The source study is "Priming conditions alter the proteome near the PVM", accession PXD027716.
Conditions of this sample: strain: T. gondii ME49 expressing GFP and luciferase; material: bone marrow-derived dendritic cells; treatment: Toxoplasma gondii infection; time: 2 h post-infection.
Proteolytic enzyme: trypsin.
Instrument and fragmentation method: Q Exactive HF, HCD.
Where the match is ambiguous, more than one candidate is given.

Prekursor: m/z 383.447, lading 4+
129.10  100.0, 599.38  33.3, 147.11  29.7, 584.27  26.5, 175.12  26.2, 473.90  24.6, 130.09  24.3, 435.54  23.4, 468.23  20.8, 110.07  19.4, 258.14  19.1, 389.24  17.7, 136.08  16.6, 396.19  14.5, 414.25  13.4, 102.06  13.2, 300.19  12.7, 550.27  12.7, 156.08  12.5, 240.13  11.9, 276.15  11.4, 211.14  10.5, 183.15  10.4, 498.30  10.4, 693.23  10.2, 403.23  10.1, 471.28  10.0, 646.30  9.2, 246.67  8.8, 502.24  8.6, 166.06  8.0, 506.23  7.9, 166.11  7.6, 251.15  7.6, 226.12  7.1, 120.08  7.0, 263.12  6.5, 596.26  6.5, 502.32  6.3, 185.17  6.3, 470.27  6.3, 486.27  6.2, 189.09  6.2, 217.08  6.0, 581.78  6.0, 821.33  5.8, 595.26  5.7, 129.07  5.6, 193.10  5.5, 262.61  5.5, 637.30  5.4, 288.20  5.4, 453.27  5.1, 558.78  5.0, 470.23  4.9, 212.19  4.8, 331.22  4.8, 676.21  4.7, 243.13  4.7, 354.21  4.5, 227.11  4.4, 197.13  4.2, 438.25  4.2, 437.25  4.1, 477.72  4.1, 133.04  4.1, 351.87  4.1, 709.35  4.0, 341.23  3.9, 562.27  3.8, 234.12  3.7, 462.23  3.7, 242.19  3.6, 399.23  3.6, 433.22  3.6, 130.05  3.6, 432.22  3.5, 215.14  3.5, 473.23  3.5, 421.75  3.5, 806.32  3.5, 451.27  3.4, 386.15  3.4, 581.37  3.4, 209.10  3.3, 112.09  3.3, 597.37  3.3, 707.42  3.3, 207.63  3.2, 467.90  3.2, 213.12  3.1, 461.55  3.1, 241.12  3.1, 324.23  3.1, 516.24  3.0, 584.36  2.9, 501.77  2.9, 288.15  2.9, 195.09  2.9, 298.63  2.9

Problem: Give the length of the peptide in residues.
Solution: Its length is 13 residues.

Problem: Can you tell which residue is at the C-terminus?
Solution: Arginine (R)

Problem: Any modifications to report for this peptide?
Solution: No.

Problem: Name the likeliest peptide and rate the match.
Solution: IIHGVGYSEEDRR - 99%

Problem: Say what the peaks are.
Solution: {"102.06": "E immonium", "110.07": "H immonium", "112.09": "R-NH3 immonium", "136.08": "Y immonium", "166.11": "y(2)++", "175.12": "y(1)", "288.15": "y(4)++", "331.22": "y(2)", "396.19": "y(6)++", "435.54": "y(11)+++", "473.23": "y(12)+++", "477.72": "y(7)++", "506.23": "y(8)++", "584.27": "y(10)++", "709.35": "y(12)++"}
Probably mixed in: LKEC(+57.02)C(+57.02)DKPLLEK (4+), giving y(1) 147.11, b(2) 242.19, y(2) 276.15, y(3) 389.24, y(4) 502.32, y(5) 599.38, b(6) 806.32